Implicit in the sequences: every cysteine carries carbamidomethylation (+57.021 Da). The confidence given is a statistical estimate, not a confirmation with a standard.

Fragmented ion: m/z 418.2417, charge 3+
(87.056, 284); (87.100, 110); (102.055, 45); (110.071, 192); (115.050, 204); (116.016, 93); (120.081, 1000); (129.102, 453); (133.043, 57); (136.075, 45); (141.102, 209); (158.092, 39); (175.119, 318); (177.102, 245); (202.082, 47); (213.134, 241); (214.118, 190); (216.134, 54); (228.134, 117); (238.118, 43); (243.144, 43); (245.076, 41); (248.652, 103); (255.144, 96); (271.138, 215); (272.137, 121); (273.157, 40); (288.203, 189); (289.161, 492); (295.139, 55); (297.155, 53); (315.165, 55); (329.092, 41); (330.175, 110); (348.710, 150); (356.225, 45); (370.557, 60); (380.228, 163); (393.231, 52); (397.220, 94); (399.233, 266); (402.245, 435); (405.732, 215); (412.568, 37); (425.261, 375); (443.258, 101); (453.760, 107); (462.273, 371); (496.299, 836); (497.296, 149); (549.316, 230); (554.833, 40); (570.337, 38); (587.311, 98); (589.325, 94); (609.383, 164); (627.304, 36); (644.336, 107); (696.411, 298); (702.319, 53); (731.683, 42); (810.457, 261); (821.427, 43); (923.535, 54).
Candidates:
1. SK[+114.0429]INSLAHLR [0.99]
Modifications: a diglycine remnant of ubiquitin on K2
Elemental formula: C53H93N19O16
Monoisotopic mass: 1251.7048 Da
Intensity explained: 46%
Cleavages seen: 8 of 9
Source protein: Serine/threonine-protein kinase pim-1 (Pim1, P06803)
Position in protein: 4-13
Termini: one end was not made by the enzyme
Peak annotations: 496.299 y4; 425.261 y3; 462.273 y8++; 175.119 y1; 696.411 y6; 87.056 Imm-N; 810.457 y7; 213.134 y3++; 405.732 y7++; 110.071 Imm-H; 288.203 y2; 609.383 y5; 348.710 y6++; 228.134 internal IN; 330.175 b2; 453.760 y8-NH3++; 644.336 b5; 248.652 y4++; 443.258 b3; 397.220 y7-NH3++; 315.165 internal INS; 923.535 y8; 297.155 internal INS-H2O; 202.082 internal NS; 158.092 y1-NH3; 412.568 precursor-NH3+++; 627.304 b5-NH3

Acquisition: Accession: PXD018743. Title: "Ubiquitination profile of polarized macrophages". The material is from Mus musculus. Sample details: material: macrophages; treatment: lipopolysaccharide; extract: K-ε-GG ubiquitin remnant peptide enrichment. The proteins were cleaved with trypsin. Instrument used: Q Exactive. Fragmentation used: HCD.